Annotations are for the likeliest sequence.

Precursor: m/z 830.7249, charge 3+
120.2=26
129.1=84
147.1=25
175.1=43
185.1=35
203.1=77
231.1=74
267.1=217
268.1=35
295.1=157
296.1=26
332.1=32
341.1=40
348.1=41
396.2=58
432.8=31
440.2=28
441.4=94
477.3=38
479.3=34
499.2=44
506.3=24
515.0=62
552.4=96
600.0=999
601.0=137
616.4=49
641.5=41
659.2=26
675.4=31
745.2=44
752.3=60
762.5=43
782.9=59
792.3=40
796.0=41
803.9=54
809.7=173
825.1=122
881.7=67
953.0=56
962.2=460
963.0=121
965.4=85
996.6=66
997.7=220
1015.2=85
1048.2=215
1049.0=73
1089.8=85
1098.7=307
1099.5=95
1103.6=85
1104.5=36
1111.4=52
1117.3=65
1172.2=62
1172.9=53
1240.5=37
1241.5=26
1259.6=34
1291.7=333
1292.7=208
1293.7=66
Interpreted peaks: b9-H2O 997.7 | precursor-H2O(3+) 825.1 | y9(2+) 552.4 | y16(2+) 1015.2 | y9 1103.6 | y18(2+) 1117.3 | y1 175.1 | y6 762.5 | y9 isotope 1104.5 | b11 1259.6 | F immonium 120.2
Proposed peptides:
1. SGLGFFYKDEDKPEDEMAQKR (90%)
Mods: none
Elemental formula: C109H164N28O37S
Monoisotopic mass: 2489.1533 Da
Mass error: -0.2 ppm
Matched intensity: 14%
Source protein: Calmodulin-regulated spectrin-associated protein 3 (Camsap3, Q80VC9)
Protein positions: 881-901

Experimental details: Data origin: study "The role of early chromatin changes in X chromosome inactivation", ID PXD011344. Material from Mus musculus was analysed. Digestion enzyme: trypsin. Precursors were fragmented using HCD; instrument: Orbitrap Fusion. The fragment scans are low resolution (about ±0.5 m/z).